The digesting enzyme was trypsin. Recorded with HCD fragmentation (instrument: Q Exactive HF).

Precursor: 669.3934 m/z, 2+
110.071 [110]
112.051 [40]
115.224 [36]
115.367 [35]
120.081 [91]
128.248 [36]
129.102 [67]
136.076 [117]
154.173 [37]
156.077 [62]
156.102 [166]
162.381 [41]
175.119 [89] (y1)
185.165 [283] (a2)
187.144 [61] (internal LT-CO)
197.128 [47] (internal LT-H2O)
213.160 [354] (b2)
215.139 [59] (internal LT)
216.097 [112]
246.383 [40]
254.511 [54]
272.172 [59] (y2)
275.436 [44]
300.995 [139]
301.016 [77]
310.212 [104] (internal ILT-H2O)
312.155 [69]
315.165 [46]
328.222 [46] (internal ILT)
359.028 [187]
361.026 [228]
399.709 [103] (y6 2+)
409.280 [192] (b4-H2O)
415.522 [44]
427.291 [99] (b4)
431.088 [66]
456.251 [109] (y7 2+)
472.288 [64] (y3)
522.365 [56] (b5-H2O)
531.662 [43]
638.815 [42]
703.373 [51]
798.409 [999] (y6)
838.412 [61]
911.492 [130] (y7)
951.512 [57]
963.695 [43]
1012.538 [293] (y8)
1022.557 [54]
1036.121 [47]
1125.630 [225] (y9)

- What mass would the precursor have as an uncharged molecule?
  By the relation M = (m/z − 1.00728) × 2, M is 1336.772 Da.

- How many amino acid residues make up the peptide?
  Peptide length = 11 residues.

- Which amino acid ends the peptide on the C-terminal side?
  Arginine, symbol R.

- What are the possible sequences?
  1) VILTLPNDK(+72.02)PR 90%

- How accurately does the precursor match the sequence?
  theoretical_mz=669.3930; error=+0.6 ppm.